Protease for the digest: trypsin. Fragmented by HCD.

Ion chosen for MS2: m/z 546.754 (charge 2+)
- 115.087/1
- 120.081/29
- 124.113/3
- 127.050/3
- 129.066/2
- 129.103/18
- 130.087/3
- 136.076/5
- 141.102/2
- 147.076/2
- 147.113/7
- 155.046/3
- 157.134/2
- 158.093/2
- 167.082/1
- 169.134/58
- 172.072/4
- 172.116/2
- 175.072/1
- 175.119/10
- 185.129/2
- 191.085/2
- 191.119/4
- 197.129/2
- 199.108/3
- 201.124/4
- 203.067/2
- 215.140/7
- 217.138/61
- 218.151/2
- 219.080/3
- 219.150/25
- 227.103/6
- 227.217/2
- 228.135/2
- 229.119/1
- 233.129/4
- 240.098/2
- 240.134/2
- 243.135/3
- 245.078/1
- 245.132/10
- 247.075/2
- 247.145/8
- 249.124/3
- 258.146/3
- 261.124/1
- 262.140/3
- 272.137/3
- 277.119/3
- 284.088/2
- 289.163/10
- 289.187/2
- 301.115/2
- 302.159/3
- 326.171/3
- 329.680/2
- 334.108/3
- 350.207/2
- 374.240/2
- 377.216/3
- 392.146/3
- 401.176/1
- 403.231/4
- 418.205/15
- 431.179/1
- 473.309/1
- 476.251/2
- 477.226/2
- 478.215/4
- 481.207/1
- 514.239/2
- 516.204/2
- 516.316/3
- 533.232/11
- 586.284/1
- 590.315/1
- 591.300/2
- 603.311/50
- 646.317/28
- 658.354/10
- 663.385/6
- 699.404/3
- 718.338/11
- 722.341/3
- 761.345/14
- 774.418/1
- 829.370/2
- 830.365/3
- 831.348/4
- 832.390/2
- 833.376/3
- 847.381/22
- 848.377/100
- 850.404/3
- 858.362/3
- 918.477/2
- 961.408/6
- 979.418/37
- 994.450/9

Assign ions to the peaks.
848.377 (y7), 217.138 (a2), 979.418 (y8), 646.317 (y5), 418.205 (y3), 761.345 (y6), 533.232 (y4), 245.132 (b2), 289.163 (y2), 175.119 (y1), 961.408 (y8-H2O), 831.348 (y7-NH3), 201.124 (int DL-CO), 830.365 (y7-H2O), 272.137 (y2-NH3), 219.080 (int MS), 334.108 (int MSD), 203.067 (int SD), 158.093 (y1-NH3), 191.085 (int MS-CO), 516.204 (y4-NH3), 175.072 (int SD-CO), 431.179 (int SDLD), 481.207 (y8-H2O++), 229.119 (int DL), 245.078 (int DE), 401.176 (y3-NH3)

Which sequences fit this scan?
{"IMSDLDENR": "99%"}

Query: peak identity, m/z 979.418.
The peak at m/z 979.418 is assigned to y8, which represents the last 8 residues (MSDLDENR), charge 1+.

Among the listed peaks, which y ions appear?
y1, y2, y3, y4, y5, y6, y7 and y8.

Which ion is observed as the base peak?
m/z 848.377 corresponds to y7, i.e. the last 7 residues (SDLDENR), charge 1+.

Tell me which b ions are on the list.
b2.